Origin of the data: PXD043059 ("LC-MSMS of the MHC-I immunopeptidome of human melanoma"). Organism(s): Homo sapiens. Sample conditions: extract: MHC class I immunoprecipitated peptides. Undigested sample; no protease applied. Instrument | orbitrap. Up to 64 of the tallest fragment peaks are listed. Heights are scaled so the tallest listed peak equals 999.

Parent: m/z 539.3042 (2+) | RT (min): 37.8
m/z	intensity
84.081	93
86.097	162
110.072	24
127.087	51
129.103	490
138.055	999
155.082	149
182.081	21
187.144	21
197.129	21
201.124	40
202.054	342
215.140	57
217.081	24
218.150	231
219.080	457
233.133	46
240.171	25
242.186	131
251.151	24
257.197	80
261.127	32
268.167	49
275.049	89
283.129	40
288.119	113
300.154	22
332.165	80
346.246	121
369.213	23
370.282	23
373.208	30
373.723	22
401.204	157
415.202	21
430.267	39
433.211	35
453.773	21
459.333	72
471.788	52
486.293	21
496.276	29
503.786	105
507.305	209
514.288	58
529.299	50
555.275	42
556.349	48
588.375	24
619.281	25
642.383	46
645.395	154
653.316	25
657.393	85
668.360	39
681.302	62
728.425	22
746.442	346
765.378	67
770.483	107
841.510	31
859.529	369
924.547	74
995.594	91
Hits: {"AM(+15.99)LTGELKKA": 0.99}
Modified residues: oxidation on M2
Formula: C46H84N12O15S
Theoretical neutral mass: 1076.5900 Da
Mass error: +3.6 ppm
Share of listed intensity explained: 50%
Bond coverage: 8 of 9
Order not shown by the fragments: K9-A10
Ions assigned:
218.150,y2
346.246,y3
459.333,y4
588.375,y5
645.395,y6
746.442,y7
373.723,y7++
859.529,y8
430.267,y8++
503.786,y9++
219.080,b2
332.165,b3
433.211,b4
619.281,b6
201.124,y2-NH3
728.425,y7-H2O
841.510,y8-H2O
471.788,y9-CH4SO++
155.082,b2-CH4SO
268.167,b3-CH4SO
369.213,b4-CH4SO
415.202,b4-H2O
555.275,b6-CH4SO
668.360,b7-CH4SO
507.305,p-CH4SO++
288.119,TGE internal
300.154,GEL internal
370.282,LKK internal
401.204,LTGE internal
84.081,imm. K-NH3
86.097,imm. L/I